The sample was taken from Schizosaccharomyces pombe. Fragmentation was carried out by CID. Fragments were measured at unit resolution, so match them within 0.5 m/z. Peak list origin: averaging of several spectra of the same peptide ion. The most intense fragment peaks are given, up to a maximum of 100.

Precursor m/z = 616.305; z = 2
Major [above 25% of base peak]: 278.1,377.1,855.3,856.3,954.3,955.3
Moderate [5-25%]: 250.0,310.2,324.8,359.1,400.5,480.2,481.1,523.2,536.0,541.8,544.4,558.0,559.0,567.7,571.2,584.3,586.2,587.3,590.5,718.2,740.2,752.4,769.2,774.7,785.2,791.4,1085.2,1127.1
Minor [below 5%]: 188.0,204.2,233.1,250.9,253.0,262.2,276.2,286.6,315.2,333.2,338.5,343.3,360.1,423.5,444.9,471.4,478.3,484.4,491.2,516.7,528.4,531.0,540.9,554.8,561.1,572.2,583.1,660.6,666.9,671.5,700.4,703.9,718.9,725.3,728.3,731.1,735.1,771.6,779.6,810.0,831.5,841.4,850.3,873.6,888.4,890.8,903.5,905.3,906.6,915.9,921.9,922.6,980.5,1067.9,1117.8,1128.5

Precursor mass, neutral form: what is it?
1230.595 Da, which is the difference m/z − 1.00728 multiplied by 2.

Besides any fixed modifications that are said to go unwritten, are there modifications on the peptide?
Yes, as follows: oxidation on M5.

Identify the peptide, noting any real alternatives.
NYVDM(ox)LGLYK (confident, 99%)

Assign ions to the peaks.
250.0 → a2
278.1 → b2
310.2 → y2
359.1 → b3-H2O
377.1 → b3
480.2 → y4
740.2 → y6
752.4 → b6
855.3 → y7
856.3 → y7+i
905.3 → b8-NH3
954.3 → y8
955.3 → y8+i

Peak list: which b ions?
b2, b3 and b6.

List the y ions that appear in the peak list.
y2, y4, y6, y7 and y8.

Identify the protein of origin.
Exportin-1 (xpo1, P14068), residues 714 to 723.